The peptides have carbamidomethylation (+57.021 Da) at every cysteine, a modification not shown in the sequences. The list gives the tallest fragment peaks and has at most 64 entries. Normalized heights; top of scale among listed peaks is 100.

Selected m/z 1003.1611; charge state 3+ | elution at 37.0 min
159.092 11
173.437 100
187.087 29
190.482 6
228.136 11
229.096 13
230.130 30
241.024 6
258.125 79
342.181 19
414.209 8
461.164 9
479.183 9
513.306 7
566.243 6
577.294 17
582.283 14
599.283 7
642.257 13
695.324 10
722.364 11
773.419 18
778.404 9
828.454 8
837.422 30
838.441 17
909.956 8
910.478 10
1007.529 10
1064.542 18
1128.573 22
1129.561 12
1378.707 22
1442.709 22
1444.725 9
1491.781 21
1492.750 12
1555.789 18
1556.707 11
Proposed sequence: AWINNIDDTFYVLGSAVGPHPYPSM[Oxidation]VK [0.60]
Neutral mass: 3006.461 Da
Fragment ions:
ion	m/z
imm W	159.092
internal-AVG	228.136
a2	230.130
b2	258.125
y5-CH4SO	513.306
y5	577.294
b5	599.283
y6-H2O	722.364
y7-CH4SO	773.419
y15^2	778.404
y7	837.422
y8-CH4SO	910.478
y9-CH4SO	1007.529
y14-CH4SO	1378.707
y14	1442.709
y15	1555.789

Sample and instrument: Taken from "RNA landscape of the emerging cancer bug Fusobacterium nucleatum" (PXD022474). Species of origin: Fusobacterium nucleatum subsp. nucleatum ATCC 23726. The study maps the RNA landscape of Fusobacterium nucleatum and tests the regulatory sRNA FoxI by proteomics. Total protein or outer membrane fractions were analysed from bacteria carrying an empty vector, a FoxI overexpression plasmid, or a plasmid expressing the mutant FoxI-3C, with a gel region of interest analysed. The sample: strain: ATCC 23726. For digestion, trypsin was used. MS/MS on Orbitrap Fusion, fragmentation by HCD.